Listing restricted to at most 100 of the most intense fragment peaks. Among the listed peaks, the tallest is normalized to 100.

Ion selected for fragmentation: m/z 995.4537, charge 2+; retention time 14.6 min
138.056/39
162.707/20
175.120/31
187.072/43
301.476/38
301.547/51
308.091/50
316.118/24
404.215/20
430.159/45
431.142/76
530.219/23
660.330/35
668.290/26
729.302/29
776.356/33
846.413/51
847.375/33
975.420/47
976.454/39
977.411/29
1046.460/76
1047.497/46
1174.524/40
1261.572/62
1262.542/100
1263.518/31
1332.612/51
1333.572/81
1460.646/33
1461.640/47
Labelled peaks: y1 at 175.12, y5 at 660.33, y7 at 846.41, y10 at 1174.52, y11 at 1261.57, y12 at 1332.61, y13 at 1460.65, b2 at 187.07, b3 at 316.12, b4 at 431.14, b5 at 530.22, b7 at 729.30, y13 isotope at 1461.64
Putative IDs:
* DAQ[+0.9840]DVQASQAEADQQQTR 0.90
* DAQDVQ[+0.9840]ASQAEADQQQTR 0.05
Modifications: deamidation on Q3 | Molecular formula: C77H124N26O36 | Calculated mass: 1988.8672 Da | Precursor error: +12.9 ppm | Share of listed intensity explained: 40% | Species: Homo sapiens | Neutral mass: 1988.893 Da | Order not fixed by the main ion series: D1-A2, Q9-E11, A12-D13, Q14-T17

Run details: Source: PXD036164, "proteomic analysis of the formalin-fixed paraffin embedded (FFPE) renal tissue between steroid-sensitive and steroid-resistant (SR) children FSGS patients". The sample was sourced from Homo sapiens. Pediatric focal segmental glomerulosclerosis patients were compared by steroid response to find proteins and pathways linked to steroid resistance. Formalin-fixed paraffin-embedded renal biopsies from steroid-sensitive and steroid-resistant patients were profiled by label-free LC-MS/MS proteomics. The sample: material: kidney biopsy, formalin-fixed paraffin-embedded; clinical group: focal segmental glomerulosclerosis (children). Digestion of the proteins employed trypsin. The spectra come from Q Exactive HF, and fragmentation was by HCD.